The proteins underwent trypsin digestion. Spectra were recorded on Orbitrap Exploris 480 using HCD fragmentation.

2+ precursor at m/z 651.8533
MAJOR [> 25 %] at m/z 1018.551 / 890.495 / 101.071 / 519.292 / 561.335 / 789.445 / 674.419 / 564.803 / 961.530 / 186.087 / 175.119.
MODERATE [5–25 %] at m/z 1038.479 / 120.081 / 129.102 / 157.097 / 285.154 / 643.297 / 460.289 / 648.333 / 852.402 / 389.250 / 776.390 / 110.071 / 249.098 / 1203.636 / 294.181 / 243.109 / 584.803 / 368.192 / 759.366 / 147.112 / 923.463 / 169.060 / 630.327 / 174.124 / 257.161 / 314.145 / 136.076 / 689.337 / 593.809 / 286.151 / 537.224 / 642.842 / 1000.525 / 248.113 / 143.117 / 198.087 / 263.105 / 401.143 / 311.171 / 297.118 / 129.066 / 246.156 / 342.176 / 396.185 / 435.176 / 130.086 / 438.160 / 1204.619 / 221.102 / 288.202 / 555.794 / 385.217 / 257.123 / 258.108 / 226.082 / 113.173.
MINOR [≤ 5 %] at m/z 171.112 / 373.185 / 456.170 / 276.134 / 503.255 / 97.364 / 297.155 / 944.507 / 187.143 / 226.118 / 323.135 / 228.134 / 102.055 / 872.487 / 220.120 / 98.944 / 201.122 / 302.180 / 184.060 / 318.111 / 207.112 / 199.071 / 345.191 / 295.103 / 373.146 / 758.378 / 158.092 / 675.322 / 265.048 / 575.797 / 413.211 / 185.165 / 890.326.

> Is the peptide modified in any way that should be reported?
Nope.

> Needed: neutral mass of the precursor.
Using (m/z − 1.00728) × 2, the mass is 1301.692 Da.

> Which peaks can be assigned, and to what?
175.119 is y1, 288.202 is y2, 389.250 is y3, 460.289 is y4, 561.335 is y5, 674.419 is y6, 789.445 is y7, 890.495 is y8, 961.530 is y9, 1018.551 is y10, 1203.636 is y12, 157.097 is b2, 285.154 is b3, 342.176 is b4, 413.211 is b5, 158.092 is y1-NH3, 872.487 is y8-H2O, 944.507 is y9-NH3, 564.803 is y11-H2O^2, 593.809 is y12-NH3^2, 396.185 is b5-NH3, 129.102 is a2, 257.161 is a3, 385.217 is a5, 642.842 is precursor-H2O^2, 129.066 is int GA, 186.087 is int GQ, 243.109 is int GQG, 257.123 is int QGA, 314.145 is int GQGA, 101.071 is immonium Q

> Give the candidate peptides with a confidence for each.
VGQGATDLTATLR
How sure: high, 99%
Competing matches: none

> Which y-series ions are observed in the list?
y1, y2, y3, y4, y5, y6, y7, y8, y9, y10 and y12.

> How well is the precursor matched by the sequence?
The calculated m/z comes out at 651.8542, for an error of -1.4 ppm.

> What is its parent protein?
Translocation and assembly module TamB C-terminal domain-containing protein (Pden_2678, A1B5H1), residues 897 to 909.

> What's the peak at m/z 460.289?
That's y4 at m/z 460.289, in other words the last 4 residues (ATLR), charge 1+.